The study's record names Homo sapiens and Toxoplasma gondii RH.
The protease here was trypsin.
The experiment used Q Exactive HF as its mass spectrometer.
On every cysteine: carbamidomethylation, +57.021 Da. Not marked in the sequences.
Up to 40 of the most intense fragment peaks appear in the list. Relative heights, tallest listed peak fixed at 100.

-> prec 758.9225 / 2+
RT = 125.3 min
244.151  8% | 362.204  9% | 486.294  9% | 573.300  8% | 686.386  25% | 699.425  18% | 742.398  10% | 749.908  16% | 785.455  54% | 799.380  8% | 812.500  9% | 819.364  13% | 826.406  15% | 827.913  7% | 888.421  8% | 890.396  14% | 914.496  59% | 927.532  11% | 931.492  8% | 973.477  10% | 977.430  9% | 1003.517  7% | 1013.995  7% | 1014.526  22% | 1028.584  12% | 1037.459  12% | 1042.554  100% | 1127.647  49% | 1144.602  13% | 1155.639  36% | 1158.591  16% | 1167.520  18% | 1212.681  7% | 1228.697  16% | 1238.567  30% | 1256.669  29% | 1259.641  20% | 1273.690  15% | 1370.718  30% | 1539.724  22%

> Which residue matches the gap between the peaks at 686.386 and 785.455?
The observed gap, 99.069, agrees with the residue mass of valine (V), 99.068.

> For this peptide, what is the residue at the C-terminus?
K = lysine.

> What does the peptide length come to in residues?
13 residues.

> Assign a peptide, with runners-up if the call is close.
#1 SRVTEIVEQITNK | 0.99

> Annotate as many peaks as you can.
[(362.20, "y3"), (573.30, "b5"), (686.39, "b6"), (749.91, "precursor-H2O++"), (785.46, "b7"), (914.50, "b8"), (1042.55, "b9"), (1127.65, "a10"), (1155.64, "b10"), (1273.69, "y11"), (1370.72, "b12")]

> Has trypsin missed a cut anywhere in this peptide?
Total missed: 1 (after R2).

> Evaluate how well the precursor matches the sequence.
The theoretical value, m/z 758.9201, yields a relative error of +3.1 ppm.

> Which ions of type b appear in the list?
b5, b6, b7, b8, b9, b10 and b12.

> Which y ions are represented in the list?
y3 and y11.